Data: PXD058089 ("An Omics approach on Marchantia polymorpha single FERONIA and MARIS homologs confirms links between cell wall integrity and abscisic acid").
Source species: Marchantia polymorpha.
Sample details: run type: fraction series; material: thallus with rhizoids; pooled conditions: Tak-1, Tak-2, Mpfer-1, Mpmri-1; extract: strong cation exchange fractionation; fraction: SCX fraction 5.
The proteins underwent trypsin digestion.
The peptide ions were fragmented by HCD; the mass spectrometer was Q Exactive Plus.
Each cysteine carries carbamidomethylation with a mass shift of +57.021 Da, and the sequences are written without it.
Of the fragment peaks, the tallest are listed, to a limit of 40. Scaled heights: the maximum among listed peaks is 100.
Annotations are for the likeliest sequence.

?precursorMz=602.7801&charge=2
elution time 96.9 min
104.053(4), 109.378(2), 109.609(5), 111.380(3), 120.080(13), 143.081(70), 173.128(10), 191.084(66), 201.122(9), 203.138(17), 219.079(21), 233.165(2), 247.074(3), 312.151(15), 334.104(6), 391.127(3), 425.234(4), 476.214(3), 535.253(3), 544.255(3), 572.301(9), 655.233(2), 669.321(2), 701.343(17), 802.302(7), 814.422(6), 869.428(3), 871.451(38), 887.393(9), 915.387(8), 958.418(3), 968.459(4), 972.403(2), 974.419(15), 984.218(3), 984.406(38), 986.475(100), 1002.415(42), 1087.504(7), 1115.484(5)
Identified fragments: 203.138 is y2; 701.343 is y6; 814.422 is y7; 871.451 is y8; 986.475 is y9; 219.079 is b2; 334.104 is b3; 391.127 is b4; 655.233 is b6; 802.302 is b7; 915.387 is b8; 1002.415 is b9; 1115.484 is b10; 968.459 is y9-H2O; 984.406 is b9-H2O; 191.084 is a2; 887.393 is a8; 974.419 is a9; 1087.504 is a10; 173.128 is internal LS-CO; 201.122 is internal LS; 247.074 is internal MD; 104.053 is immonium M; 120.080 is immonium F
What it could be:
  SMDGIEFLSLA with a sodium ion in place of a proton (+21.982 Da); the site is not settled (probable, 90%)
Source protein: NAD(P)-binding domain-containing protein (AXG93_4905s1030, A0A176VJ11)
Protein positions: 310-320
Protein's organism: Marchantia polymorpha
Measured neutral mass: 1203.546 Da